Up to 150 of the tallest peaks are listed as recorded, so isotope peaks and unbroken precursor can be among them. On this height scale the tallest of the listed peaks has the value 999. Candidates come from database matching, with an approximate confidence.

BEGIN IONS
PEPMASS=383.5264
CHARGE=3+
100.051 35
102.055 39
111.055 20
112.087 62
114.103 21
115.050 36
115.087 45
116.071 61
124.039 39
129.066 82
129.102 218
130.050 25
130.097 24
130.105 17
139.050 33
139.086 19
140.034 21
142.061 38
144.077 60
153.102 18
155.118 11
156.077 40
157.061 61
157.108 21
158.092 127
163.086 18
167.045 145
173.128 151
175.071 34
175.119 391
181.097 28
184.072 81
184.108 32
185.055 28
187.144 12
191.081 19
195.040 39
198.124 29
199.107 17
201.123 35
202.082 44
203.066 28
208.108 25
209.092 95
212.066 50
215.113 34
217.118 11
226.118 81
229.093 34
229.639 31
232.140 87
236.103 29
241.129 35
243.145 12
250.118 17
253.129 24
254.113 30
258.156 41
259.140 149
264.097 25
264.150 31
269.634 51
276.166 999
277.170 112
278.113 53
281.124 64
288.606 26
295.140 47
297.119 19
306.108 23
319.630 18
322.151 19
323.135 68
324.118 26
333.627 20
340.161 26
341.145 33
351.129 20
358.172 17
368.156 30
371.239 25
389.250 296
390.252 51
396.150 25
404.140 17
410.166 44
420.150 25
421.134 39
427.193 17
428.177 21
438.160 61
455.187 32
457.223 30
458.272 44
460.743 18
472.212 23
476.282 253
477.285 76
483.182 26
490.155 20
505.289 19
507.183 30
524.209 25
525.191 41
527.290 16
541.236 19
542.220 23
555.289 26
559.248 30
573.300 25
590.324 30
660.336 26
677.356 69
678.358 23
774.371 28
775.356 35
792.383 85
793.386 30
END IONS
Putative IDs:
* NNKDSNSLTR | 99%
Chemical formula: C44H77N17O19; Share of listed intensity explained: 57%; Bonds covered: 8 of 9; Protein match: Fibrinogen alpha chain (Fga, P06399); Protein positions: 99-108; Organism: Rattus norvegicus; Neutral mass: 1147.557 Da; Order not fixed by the main ion series: none
Annotation:
y1 +R: 175.119
y2 +T: 276.166
y3 +L: 389.250
y4 +S: 476.282
y5 +N: 590.324
y6 +S: 677.356
y7 +D: 792.383
y8²⁺ +K: 460.743
b2 +NN: 229.093
b4 +KD: 472.212
b5 +S: 559.248
y1-H2O: 157.108
y1-NH3: 158.092
y2-H2O: 258.156
y2-NH3: 259.140
y3-H2O: 371.239
y4-H2O: 458.272
y4-H2O²⁺: 229.639
y5-NH3: 573.300
y6-NH3: 660.336
y7-H2O: 774.371
y7-NH3: 775.356
b2-NH3: 212.066
b3-NH3: 340.161
b4-NH3: 455.187
b5-H2O: 541.236
b5-NH3: 542.220
internal SL-CO: 173.128
internal DS-CO: 175.071
internal SN-H2O: 184.072
internal DS-H2O: 185.055
internal SL: 201.123
internal SN: 202.082
internal DS: 203.066
internal NK: 243.145
internal NKD: 358.172
internal DSNS: 404.140
immonium R-NH3: 112.087
y2 iso1: 277.170
y3 iso1: 390.252
y4 iso1: 477.285
y6 iso1: 678.358
y7 iso1: 793.386

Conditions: The sample material stems from Rattus norvegicus. The sample: method: nanoLC-MS/MS, data-dependent acquisition, label-free. Digest: trypsin.